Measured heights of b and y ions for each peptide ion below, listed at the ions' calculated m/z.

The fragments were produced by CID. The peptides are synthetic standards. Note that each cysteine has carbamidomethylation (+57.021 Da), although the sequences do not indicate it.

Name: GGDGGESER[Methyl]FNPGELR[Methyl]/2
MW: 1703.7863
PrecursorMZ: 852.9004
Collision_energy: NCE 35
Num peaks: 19
302.22 7 y2
508.79 6 y8++
585.34 4 y5
609.26 1 b12++
616.82 8 y10++
681.34 5 y11++
689.24 2 b8
699.38 3 y6
702.29 1 b14++
709.85 4 y12++
738.37 100 y13++
758.84 2 b15++
795.88 25 y14++
824.39 8 y15++
846.45 3 y7
1006.42 1 b10
1120.47 3 b11
1403.58 9 b14
1516.67 3 b15

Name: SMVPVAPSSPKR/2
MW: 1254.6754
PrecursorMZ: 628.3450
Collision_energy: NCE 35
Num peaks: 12
219.08 6 b2
318.15 4 b3
371.71 6 y7++
415.20 1 b4
469.77 100 y9++
514.27 2 b5
519.31 17 y10++
585.31 7 b6
671.38 24 y6
742.42 12 y7
841.49 3 y8
938.54 35 y9

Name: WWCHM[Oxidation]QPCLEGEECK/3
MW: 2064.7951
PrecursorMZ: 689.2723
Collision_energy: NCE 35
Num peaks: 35
283.12 1 y4++
307.14 10 y2
311.63 2 y5++
373.17 8 b2
376.15 1 y6++
409.15 3 b5++
432.69 2 y7++
436.19 6 y3
473.18 12 b6++
512.71 2 y8++
521.70 7 b7++
533.20 4 b3
561.23 100 y9++
565.23 8 y4
601.72 22 b8++
622.25 44 y5
625.26 6 y10++
658.26 30 b9++
670.26 4 b4
698.78 1 y11++
722.78 13 b10++
751.29 44 y6
767.31 11 y12++
815.82 9 b12++
817.29 5 b5
847.33 59 y13++
864.38 30 y7
880.34 10 b13++
940.37 18 y14++
945.35 32 b6
960.35 31 b14++
1024.41 8 y8
1121.46 20 y9
1202.43 2 b8
1249.52 2 y10

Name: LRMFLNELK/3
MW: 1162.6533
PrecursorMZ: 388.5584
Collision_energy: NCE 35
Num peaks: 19
147.11 2 y1
201.12 2 b3++
252.14 10 y4++
260.20 43 y2
270.19 5 b2
274.65 7 b4++
308.69 12 y5++
331.20 57 b5++
382.22 4 y6++
401.23 7 b3
447.74 4 y7++
452.74 7 b7++
503.28 100 y4
509.28 2 b8++
525.79 5 y8++
548.30 38 b4
616.37 13 y5
661.39 8 b5
763.43 1 y6